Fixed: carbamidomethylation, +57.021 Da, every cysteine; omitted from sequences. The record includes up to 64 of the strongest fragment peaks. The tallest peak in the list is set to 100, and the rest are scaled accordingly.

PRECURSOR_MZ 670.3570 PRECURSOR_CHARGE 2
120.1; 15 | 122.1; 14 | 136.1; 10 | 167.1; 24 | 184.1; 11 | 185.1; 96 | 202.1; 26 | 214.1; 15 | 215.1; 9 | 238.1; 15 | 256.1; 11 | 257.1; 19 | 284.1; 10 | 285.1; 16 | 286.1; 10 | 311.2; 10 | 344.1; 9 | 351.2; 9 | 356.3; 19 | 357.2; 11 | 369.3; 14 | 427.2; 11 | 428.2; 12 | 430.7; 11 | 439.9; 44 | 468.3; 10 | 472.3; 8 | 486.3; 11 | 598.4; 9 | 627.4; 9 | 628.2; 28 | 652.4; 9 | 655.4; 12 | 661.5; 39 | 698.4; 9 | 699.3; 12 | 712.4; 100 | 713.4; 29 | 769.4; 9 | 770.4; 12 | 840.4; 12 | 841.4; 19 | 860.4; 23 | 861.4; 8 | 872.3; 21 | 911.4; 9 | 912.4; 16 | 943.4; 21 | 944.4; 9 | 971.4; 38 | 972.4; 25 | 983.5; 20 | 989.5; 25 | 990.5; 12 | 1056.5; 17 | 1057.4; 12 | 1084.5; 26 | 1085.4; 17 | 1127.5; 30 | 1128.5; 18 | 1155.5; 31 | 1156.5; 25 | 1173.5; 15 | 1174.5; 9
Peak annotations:
120.1 → Imm-F
167.1 → y1-H2O
185.1 → y1
202.1 → b3
238.1 → y2-H2O
256.1 → y2
351.2 → y3-H2O
369.3 → y3
439.9 → y7²⁺
468.3 → y4
598.4 → y10²⁺ or y5-NH3
628.2 → b6
661.5 → precursor-H2O²⁺
712.4 → y6
713.4 → y6 iso1
872.3 → b8
943.4 → a9
971.4 → b9
972.4 → b9 iso1
989.5 → y8-H2O
1056.5 → a10
1084.5 → b10
1085.4 → b10 iso1
1155.5 → b11
1156.5 → b11 iso1
Best match: SGGMER(+10)PFVLAR(+10) 99%
Formula: C45[13C]12H94N10[15N]8O16S
Monoisotopic mass: 1338.6981 Da
Precursor error: +1.0 ppm
Share of listed intensity explained: 59%
Cleavages seen: 7 of 11
Protein's organism: Homo sapiens
Neutral mass: 1338.699 Da
Stretches of unproven order: S1-G3, M4-E5, P7-F8

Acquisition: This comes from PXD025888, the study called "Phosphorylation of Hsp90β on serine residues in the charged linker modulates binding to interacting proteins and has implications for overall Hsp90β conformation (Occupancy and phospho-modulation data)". Sample from Homo sapiens. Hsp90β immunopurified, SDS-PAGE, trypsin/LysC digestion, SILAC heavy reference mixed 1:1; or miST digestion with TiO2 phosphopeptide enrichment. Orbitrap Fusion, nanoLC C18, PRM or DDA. Note that the instrument was Orbitrap Fusion. MS2 resolution: low (0.5 m/z tolerance).